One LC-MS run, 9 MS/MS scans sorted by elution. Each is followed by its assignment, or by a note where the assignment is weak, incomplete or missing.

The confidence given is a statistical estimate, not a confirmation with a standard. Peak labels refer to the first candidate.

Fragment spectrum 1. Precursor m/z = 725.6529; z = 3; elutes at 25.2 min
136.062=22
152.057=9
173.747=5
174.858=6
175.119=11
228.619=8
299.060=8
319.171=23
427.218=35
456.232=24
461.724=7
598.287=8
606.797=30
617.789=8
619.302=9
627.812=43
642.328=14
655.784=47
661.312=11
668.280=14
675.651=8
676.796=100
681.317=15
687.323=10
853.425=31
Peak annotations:
175.12 → y1
319.17 → y3
456.23 → y4
228.62 → y4(2+)
642.33 → y6
853.43 → y8
427.22 → y8(2+)
617.79 → y12-H3PO4(2+)
461.72 → b9-H2O(2+)
661.31 → b13-H3PO4(2+)
Call: ESLSTHTSPSQS(ph)PNSVHGSR, 0.65; or ESLSTHTS(ph)PSQSPNSVHGSR, 0.15; or ESLSTHTSPS(ph)QSPNSVHGSR, 0.10
The fragments leave the site open.

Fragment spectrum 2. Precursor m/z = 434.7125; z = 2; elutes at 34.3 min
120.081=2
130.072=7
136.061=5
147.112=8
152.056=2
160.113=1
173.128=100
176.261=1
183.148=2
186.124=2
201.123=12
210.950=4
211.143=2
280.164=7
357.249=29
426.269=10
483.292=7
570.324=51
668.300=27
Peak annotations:
147.11 → y1
357.25 → y3
668.30 → y6
201.12 → b2
426.27 → y4-H3PO4
483.29 → y5-H3PO4
570.32 → y6-H3PO4
173.13 → a2
183.15 → internal PL-CO
211.14 → internal PL
Call: SLSGS(ph)PLK, 0.90
Order not shown by the fragments: S1-L2, S3-S5, P6-L7

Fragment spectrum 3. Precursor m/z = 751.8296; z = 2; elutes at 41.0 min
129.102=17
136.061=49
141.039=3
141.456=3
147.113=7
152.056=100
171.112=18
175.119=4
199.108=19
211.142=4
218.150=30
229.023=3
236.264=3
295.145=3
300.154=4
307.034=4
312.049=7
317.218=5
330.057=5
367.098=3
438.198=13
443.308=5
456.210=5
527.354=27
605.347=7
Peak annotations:
147.11 → y1
218.15 → y2
317.22 → y3
527.35 → y5
199.11 → b2
300.15 → b3
129.10 → y1-H2O
456.21 → b5-H3PO4
171.11 → a2
Call: TPTSS(ph)PASS(ph)PLVAK, 0.55; or TPTS(ph)SPASS(ph)PLVAK, 0.20; or TPTSS(ph)PAS(ph)SPLVAK, 0.10; or TPTS(ph)SPAS(ph)SPLVAK, 0.05
The fragments leave the site open.

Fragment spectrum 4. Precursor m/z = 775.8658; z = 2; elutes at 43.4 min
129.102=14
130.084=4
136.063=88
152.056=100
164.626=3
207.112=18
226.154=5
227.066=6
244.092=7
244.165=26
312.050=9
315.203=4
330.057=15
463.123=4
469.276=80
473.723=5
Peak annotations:
244.17 → y2
315.20 → y3
469.28 → y5
129.10 → y1-H2O
130.08 → y1-NH3
226.15 → y2-H2O
207.11 → a2
Call: AYQDQIS(ph)PVPGAPK, 0.60

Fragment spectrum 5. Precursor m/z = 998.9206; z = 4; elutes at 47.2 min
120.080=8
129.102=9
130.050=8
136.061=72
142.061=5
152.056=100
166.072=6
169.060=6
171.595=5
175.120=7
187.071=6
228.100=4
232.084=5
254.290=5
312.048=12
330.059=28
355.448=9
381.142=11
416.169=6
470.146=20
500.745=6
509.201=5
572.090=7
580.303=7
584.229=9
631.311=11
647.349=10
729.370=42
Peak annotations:
175.12 → y1
647.35 → y6
631.31 → y11(2+)
729.37 → y13(2+)
187.07 → b2
169.06 → b2-H2O
584.23 → b6-H2O
120.08 → imm F
Call: EGETQGVAFEHES(ph)PADFQNSQS(ph)PVQDQDKSQLSGR, 0.25; or EGETQGVAFEHES(ph)PADFQNS(ph)QSPVQDQDKSQLSGR, 0.10; or EGET(ph)QGVAFEHES(ph)PADFQNSQSPVQDQDKSQLSGR, 0.10; or EGETQGVAFEHESPADFQNS(ph)QS(ph)PVQDQDKSQLSGR, 0.05
The fragments leave the site open.

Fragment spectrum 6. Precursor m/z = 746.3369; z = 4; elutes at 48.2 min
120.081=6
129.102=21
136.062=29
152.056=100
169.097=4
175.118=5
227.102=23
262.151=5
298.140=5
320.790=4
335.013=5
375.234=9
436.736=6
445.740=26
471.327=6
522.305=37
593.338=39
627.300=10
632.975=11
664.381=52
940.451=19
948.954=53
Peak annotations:
175.12 → y1
262.15 → y2
375.23 → y3
522.31 → y4
593.34 → y5
664.38 → y6
445.74 → y8(2+)
298.14 → b7(3+)
436.74 → y8-H2O(2+)
227.10 → internal PE
120.08 → imm F
Call: KEKPELS(ph)EPS(ph)HLNGPSSDPEAAFLSR, 0.15; or KEKPELSEPS(ph)HLNGPS(ph)SDPEAAFLSR, 0.15; or KEKPELS(ph)EPSHLNGPS(ph)SDPEAAFLSR, 0.15; or KEKPELSEPSHLNGPS(ph)S(ph)DPEAAFLSR, 0.15
The fragments leave the site open.

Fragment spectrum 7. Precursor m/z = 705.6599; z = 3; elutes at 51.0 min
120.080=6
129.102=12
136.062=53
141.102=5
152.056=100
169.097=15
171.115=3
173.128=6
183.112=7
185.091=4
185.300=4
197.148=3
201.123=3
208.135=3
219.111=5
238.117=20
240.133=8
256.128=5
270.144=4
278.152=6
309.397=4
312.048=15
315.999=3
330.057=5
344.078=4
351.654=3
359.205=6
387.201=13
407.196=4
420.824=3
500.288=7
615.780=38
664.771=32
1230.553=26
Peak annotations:
278.15 → y2
407.20 → y3
664.77 → y11(2+)
201.12 → b2
129.10 → y1-H2O
1230.55 → y11-H3PO4
615.78 → y11-H3PO4(2+)
183.11 → b2-H2O
270.14 → b3-H2O
173.13 → a2
238.12 → internal SPA-H2O
240.13 → internal PAA
256.13 → internal SPA
387.20 → internal PAAF
500.29 → internal PAAFL
120.08 → imm F
Call: LSSPAAFLPAC(cam)NS(ph)PSKEMK, 0.45; or LSSPAAFLPAC(cam)NSPS(ph)KEMK, 0.15
The fragments leave the site open.

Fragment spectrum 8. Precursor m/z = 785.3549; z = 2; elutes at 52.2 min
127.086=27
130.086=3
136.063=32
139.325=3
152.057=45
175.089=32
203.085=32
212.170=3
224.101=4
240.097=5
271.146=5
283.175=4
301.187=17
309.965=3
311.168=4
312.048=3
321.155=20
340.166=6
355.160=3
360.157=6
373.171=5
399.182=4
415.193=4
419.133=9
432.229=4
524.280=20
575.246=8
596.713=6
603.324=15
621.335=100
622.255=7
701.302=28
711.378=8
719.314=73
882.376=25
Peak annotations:
301.19 → y3
622.26 → y6
719.31 → y7
360.16 → y7(2+)
882.38 → y8
203.09 → b2
575.25 → b6
130.09 → y1-NH3
283.18 → y3-H2O
524.28 → y6-H3PO4
621.34 → y7-H3PO4
701.30 → y7-H2O
311.17 → y7-H3PO4(2+)
175.09 → a2
373.17 → internal LDSG
419.13 → internal PPGS(ph)
Call: AMLDSGIYPPGS(ph)PGK, 0.90
Order not shown by the fragments: A1-M2, L3-G6, P10-S12, P13-K15

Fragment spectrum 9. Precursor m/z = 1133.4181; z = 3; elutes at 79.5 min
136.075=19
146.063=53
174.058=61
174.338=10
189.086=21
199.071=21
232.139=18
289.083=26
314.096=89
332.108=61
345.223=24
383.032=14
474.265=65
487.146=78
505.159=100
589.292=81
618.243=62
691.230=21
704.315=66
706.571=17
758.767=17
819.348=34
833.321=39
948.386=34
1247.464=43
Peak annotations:
232.14 → y2
345.22 → y3
474.27 → y4
589.29 → y5
704.32 → y6
819.35 → y7
948.39 → y8
1247.46 → y11-H3PO4
314.10 → internal DTD-H2O
332.11 → internal DTD
136.08 → imm Y
Call: MDTDLY(ph)DEFGNYIGPELDS(ph)DEDDDELGR, 0.40; or MDT(ph)DLYDEFGNYIGPELDS(ph)DEDDDELGR, 0.35; or MDTDLYDEFGNY(ph)IGPELDS(ph)DEDDDELGR, 0.15
The fragments leave the site open.

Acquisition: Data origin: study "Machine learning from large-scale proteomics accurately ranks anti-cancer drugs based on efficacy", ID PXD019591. In terms of species, the sample is from Homo sapiens. Conditions of this sample: material: cancer cell line. Peptides were generated by digestion with trypsin. Acquired on Q Exactive Plus.